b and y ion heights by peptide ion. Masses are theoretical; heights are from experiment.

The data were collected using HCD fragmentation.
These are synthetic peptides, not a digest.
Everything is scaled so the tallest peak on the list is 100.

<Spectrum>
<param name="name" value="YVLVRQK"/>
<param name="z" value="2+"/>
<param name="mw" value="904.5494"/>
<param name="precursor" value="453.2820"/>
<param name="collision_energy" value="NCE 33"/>
<peak_mz>147.113 263.139 275.171 322.216 371.750 376.223 431.272 530.341 631.393 643.425 742.493</peak_mz>
<h>7 17 1 10 6 1 8 24 1 100 20</h>
<assignment>"y1" "b2" "y2" "y5²⁺" "y6²⁺" "b3" "y3" "y4" "b5" "y5" "y6"</assignment>
</Spectrum>

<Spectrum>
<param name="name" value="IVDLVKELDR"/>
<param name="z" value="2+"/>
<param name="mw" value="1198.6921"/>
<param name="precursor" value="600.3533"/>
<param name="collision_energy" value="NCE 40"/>
<peak_mz>175.119 213.160 290.146 328.187 330.687 380.222 403.230 436.764 441.271 494.277 532.273 543.811 660.367 759.436 797.477 872.520 987.547 1086.615</peak_mz>
<h>87 4 9 15 24 7 36 12 5 13 72 15 100 45 1 29 44 41</h>
<assignment>"y1" "b2" "y2" "b3" "y5²⁺" "y6²⁺" "y3" "y7²⁺" "b4" "y8²⁺" "y4" "y9²⁺" "y5" "y6" "b7" "y7" "y8" "y9"</assignment>
</Spectrum>

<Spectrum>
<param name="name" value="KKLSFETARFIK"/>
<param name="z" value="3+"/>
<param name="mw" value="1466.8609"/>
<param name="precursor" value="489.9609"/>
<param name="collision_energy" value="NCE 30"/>
<peak_mz>129.102 147.113 257.197 368.229 432.751 506.285 531.309 549.801 604.843 606.343 634.404 661.385 670.390 733.424 735.451 864.494 1011.562 1098.594 1211.678</peak_mz>
<h>90 23 13 12 4 12 4 28 24 81 8 39 100 6 25 10 8 11 4</h>
<assignment>"b2²⁺" "y1" "b2" "y6²⁺" "y7²⁺" "y8²⁺" "b9²⁺" "y9²⁺" "b10²⁺" "y10²⁺" "y5" "b11²⁺" "y11²⁺" "b6" "y6" "y7" "y8" "y9" "y10"</assignment>
</Spectrum>

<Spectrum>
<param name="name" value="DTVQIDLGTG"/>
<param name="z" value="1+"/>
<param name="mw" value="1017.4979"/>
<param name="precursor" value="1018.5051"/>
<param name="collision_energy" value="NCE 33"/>
<peak_mz>217.082 316.150 444.209 557.293 672.320</peak_mz>
<h>34 56 100 35 22</h>
<assignment>"b2" "b3" "b4" "b5" "b6"</assignment>
</Spectrum>

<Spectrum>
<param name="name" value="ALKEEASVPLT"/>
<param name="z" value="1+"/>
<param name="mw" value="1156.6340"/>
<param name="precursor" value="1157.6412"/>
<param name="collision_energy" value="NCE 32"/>
<peak_mz>185.128 233.150 313.223 330.202 429.271 442.266 571.309 642.346 729.378 828.446 925.499 1038.583</peak_mz>
<h>3 1 10 23 5 32 39 49 43 100 5 6</h>
<assignment>"b2" "y2" "b3" "y3" "y4" "b4" "b5" "b6" "b7" "b8" "b9" "b10"</assignment>
</Spectrum>

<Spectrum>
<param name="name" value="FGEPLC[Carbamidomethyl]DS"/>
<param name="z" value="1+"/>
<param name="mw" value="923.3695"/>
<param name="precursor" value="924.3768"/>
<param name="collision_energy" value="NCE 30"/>
<peak_mz>205.097 334.140 381.107 431.193 494.192 544.277 591.244 704.307 819.334</peak_mz>
<h>11 15 50 11 8 17 100 6 4</h>
<assignment>"b2" "b3" "y3" "b4" "y4" "b5" "y5" "b6" "b7"</assignment>
</Spectrum>